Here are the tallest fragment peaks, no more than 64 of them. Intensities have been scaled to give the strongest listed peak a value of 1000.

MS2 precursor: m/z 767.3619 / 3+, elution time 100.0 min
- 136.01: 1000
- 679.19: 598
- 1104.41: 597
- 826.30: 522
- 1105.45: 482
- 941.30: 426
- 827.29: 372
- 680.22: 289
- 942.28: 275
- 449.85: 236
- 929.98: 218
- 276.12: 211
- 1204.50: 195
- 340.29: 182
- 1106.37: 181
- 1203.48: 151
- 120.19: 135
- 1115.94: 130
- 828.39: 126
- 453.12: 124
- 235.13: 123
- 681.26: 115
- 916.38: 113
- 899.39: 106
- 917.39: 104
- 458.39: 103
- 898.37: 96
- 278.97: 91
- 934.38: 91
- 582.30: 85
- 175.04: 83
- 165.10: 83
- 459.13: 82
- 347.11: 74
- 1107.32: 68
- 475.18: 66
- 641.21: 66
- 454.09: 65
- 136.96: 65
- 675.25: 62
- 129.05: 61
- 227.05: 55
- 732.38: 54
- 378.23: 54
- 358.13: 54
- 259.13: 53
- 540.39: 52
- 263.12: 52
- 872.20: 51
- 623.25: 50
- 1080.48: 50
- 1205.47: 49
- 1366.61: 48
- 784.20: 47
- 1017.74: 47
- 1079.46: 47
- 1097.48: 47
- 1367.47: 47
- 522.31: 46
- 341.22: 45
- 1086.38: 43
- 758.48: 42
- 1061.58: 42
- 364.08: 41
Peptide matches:
1. FQAQSLGTTYVYDFPEMFR: 99%
Modified residues: none; Chemical formula: C107H150N24O31S; Calculated mass: 2299.0620 Da; Share of listed intensity explained: 60%; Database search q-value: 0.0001; Species: Xenopus laevis
Peak identities: {"Y immonium": 136.01, "y(5)": 679.19, "y(8)": 1104.41, "y(6)": 826.30, "y(8) iso1": 1105.45, "y(7)": 941.30, "y(7) iso1": 942.28, "b(2)": 276.12, "y(5)^2+": 340.29, "y(9)": 1203.48, "y(3)": 453.12, "b(9)-H2O": 916.38, "b(9)": 934.38, "y(4)": 582.30, "y(1)": 175.04, "b(9)-H2O^2+ or b(9)-NH3^2+": 459.13, "b(3)": 347.11, "b(4)": 475.18, "b(6)": 675.25, "y(3)^2+": 227.05, "b(7)": 732.38, "b(10)-H2O^2+": 540.39, "b(10)-NH3": 1080.48, "y(10)": 1366.61, "b(10)-H2O": 1079.46, "b(10)": 1097.48, "y(10) iso1": 1367.47, "y(8)-H2O": 1086.38}

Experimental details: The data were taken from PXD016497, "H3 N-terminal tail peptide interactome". Origin (species): Xenopus laevis. Sample conditions: material: egg extract; extract: biotinylated H3.3 N-terminal tail peptide pull-down, streptavidin beads. Proteins were proteolysed with trypsin. Fragmentation by HCD; spectra measured on Orbitrap Fusion. Fragment m/z values are accurate only to about 0.5.